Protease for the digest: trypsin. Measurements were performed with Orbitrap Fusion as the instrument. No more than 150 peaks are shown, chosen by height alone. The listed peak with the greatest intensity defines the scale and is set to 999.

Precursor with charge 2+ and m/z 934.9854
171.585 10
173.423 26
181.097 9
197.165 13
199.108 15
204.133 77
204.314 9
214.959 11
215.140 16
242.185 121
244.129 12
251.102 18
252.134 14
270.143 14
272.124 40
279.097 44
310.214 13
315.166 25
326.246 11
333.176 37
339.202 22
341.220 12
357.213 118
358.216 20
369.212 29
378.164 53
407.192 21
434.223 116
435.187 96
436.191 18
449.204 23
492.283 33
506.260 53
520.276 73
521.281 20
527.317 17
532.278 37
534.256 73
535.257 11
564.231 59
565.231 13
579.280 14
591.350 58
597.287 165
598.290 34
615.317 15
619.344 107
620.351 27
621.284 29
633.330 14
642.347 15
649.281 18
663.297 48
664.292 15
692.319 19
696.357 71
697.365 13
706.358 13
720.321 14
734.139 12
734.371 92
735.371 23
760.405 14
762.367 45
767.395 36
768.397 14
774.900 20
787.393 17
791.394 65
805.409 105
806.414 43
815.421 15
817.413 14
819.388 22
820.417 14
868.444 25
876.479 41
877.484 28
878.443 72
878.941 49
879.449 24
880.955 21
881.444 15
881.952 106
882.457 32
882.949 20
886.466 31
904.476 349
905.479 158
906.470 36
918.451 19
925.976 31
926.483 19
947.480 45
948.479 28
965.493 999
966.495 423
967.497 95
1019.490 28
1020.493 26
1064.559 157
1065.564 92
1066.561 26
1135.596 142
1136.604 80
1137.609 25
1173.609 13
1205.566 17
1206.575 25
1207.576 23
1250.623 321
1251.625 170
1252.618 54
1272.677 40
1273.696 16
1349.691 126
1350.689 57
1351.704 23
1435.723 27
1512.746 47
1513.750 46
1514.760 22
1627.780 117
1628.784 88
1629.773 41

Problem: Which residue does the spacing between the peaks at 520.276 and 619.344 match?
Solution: The gap comes to 99.068. The residue that fits is valine (V), residue mass 99.068.

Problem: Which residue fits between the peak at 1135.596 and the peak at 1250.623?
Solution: That is a gap of 115.027, so it matches aspartate (D) (residue mass 115.027).

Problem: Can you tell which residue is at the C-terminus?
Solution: Lysine, i.e. K.

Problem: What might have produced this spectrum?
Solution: IKDYVDAVPTAVYTEGK [confident]

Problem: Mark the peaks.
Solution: 181.10 (internal PT-H2O), 199.11 (internal PT), 204.13 (y(2)), 242.19 (b(2)), 244.13 (internal KD), 251.10 (internal DY-CO), 252.13 (internal PTA-H2O), 270.14 (internal PTA), 279.10 (internal DY), 315.17 (y(3)-H2O), 333.18 (y(3)), 339.20 (b(3)-H2O), 357.21 (b(3)), 358.22 (b(3) 13C), 369.21 (internal AVPT), 378.16 (internal DYV), 407.19 (internal KDY), 434.22 (y(4)), 449.20 (internal YVDA), 492.28 (a(4)), 506.26 (internal KDYV), 520.28 (b(4)), 521.28 (b(4) 13C), 532.28 (internal PTAVY), 579.28 (y(5)-H2O), 591.35 (a(5)), 597.29 (y(5)), 598.29 (y(5) 13C), 619.34 (b(5)), 620.35 (b(5) 13C), 696.36 (y(6)), 697.37 (y(6) 13C), 734.37 (b(6)), 735.37 (b(6) 13C), 767.40 (y(7)), 768.40 (y(7) 13C), 787.39 (b(7)-H2O), 805.41 (b(7)), 806.41 (b(7) 13C), 868.44 (y(8)), 876.48 (a(8)), 877.48 (a(8) 13C), 878.44 (y(16) 2+), 878.94 (y(16) 2+ 13C), 879.45 (y(16) 2+ 13C2), 886.47 (b(8)-H2O), 904.48 (b(8)), 905.48 (b(8) 13C), 925.98 (p-H2O 2+), 926.48 (p-H2O 2+ 13C), 947.48 (y(9)-H2O), 948.48 (y(9)-H2O 13C), 965.49 (y(9)), 966.50 (y(9) 13C), 967.50 (y(9) 13C2), 1064.56 (y(10)), 1065.56 (y(10) 13C), 1066.56 (y(10) 13C2), 1135.60 (y(11)), 1136.60 (y(11) 13C), 1137.61 (y(11) 13C2), 1173.61 (b(11)), 1250.62 (y(12)), 1251.63 (y(12) 13C), 1252.62 (y(12) 13C2), 1272.68 (b(12)), 1349.69 (y(13)), 1350.69 (y(13) 13C), 1351.70 (y(13) 13C2), 1512.75 (y(14)), 1513.75 (y(14) 13C), 1514.76 (y(14) 13C2), 1627.78 (y(15)), 1628.78 (y(15) 13C), 1629.77 (y(15) 13C2)

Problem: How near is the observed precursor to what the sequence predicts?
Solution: Calculated m/z 934.9856 implies an error of -0.3 ppm.

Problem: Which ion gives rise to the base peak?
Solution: At m/z 965.493 the ion is y(9), which denotes the last 9 residues (PTAVYTEGK), charge 1+.